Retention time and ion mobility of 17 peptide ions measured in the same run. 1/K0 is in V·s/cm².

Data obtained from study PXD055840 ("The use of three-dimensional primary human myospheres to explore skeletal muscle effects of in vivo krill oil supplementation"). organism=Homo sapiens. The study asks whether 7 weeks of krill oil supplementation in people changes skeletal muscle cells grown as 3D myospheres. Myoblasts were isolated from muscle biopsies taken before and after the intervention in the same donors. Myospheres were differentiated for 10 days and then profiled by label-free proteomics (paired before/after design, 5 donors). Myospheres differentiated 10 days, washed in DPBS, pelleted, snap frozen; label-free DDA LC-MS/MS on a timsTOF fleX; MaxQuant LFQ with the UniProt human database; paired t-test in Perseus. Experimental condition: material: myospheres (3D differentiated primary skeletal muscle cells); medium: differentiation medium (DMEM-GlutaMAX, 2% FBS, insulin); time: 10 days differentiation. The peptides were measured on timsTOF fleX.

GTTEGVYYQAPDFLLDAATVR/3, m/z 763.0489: 39.1 min, 1/K0 0.984
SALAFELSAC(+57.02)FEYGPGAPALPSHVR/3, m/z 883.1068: 36.3 min, 1/K0 1.013
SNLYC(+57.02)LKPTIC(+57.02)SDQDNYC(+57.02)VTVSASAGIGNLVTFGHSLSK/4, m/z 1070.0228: 36.7 min, 1/K0 1.158
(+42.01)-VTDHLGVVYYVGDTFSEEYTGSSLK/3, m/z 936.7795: 30.1 min, 1/K0 0.980
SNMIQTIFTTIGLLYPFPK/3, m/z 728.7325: 42.2 min, 1/K0 0.960
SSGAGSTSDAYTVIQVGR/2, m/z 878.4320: 23.6 min, 1/K0 1.051
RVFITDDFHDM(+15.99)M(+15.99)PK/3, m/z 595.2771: 19.1 min, 1/K0 0.865
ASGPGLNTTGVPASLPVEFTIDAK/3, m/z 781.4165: 36.8 min, 1/K0 1.027
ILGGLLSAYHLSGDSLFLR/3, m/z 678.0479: 39.9 min, 1/K0 0.885
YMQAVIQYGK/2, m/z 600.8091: 21.5 min, 1/K0 0.902
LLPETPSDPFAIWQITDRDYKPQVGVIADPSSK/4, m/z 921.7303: 38.2 min, 1/K0 1.027
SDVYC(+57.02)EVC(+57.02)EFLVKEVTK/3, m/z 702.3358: 40.9 min, 1/K0 0.911
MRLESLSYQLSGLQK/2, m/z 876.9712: 29.5 min, 1/K0 1.100
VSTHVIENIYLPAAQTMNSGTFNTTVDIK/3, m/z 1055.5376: 34.4 min, 1/K0 1.065
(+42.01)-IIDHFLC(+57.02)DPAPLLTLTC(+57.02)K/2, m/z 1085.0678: 40.0 min, 1/K0 1.202
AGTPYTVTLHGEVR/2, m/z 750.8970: 18.6 min, 1/K0 1.005
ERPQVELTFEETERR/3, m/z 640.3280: 20.1 min, 1/K0 0.876